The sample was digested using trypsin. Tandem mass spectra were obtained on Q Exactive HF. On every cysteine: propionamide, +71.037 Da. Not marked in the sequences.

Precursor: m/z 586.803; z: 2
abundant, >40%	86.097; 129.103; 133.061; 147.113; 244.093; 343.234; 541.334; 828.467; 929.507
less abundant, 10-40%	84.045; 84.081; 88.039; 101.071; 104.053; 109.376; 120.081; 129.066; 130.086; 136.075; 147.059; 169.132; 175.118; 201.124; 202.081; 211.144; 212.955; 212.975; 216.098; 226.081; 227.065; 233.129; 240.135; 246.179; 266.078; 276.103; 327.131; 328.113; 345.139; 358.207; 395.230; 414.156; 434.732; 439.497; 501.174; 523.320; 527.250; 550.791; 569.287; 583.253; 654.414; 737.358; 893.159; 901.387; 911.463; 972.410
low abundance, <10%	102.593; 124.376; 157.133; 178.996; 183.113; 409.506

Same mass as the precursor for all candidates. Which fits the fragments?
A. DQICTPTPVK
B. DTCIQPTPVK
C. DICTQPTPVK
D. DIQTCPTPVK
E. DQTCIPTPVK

E fits best.

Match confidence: 99%
Peak annotations:
- 84.045: imm. Q-NH3
- 84.081: imm. K-NH3
- 86.097: imm. L/I
- 88.039: a1
- 101.071: imm. Q
- 129.103: y1-H2O
- 130.086: y1-NH3
- 147.113: y1
- 211.144: internal IP
- 216.098: a2
- 226.081: b2-H2O
- 227.065: b2-NH3
- 244.093: b2
- 246.179: y2
- 276.103: internal TC
- 327.131: b3-H2O
- 328.113: b3-NH3
- 343.234: y3
- 345.139: b3
- 395.230: internal PTPV
- 501.174: b4-H2O
- 523.320: y5-H2O
- 541.334: y5
- 654.414: y6
- 828.467: y7
- 929.507: y8